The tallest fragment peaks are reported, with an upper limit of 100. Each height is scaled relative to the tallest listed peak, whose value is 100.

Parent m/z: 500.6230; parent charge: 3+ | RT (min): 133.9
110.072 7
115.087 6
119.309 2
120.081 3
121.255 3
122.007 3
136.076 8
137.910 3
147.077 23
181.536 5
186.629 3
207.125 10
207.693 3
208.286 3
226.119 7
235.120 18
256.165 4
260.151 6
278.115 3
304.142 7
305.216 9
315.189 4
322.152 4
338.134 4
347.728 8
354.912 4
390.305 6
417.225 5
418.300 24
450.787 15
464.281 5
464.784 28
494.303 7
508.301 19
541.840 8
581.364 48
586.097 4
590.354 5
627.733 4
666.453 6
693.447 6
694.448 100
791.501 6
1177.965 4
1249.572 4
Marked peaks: 694.448 (b3), 581.364 (b2), 464.784 (b5^2+), 418.300 (b1), 147.077 (y1), 508.301 (b6^2+), 235.120 (PH internal), 207.125 (PH-CO internal), 305.216 (intact tag), 136.076 (Y immonium), 304.142 (PHS-H2O internal), 110.072 (H immonium), 226.119 (PQ internal), 791.501 (b4), 390.305 (a1), 666.453 (a3), 322.152 (PHS internal)
Candidates:
1) [TMTpro]-IYLPHSLPQQ	0.99
Modifications: a TMTpro tag on the N-terminus
Chemical formula: C64[13C]7H111N15[15N]2O18
Theoretical neutral mass: 1498.8469 Da
Intensity explained: 71%
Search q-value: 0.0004
Neutral mass: 1498.847 Da
Order not shown by the fragments: L7-Q9

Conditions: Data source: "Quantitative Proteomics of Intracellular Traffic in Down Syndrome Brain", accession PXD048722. The sample material stems from Mus musculus. Cortex synaptic (Triton-insoluble) fraction; urea/thiourea extraction, barocycler trypsin digestion, TMTpro 16plex labelling, high-pH reversed-phase fractionation with concatenation; nanoLC C18 on Orbitrap Eclipse with FAIMS (CV -45/-60/-75), HCD MS2. Sample conditions: strain: Ts65Dn x B6C3F1 offspring; material: cerebral cortex synaptic fraction; extract: Triton-insoluble synaptic fraction. Digestion: trypsin.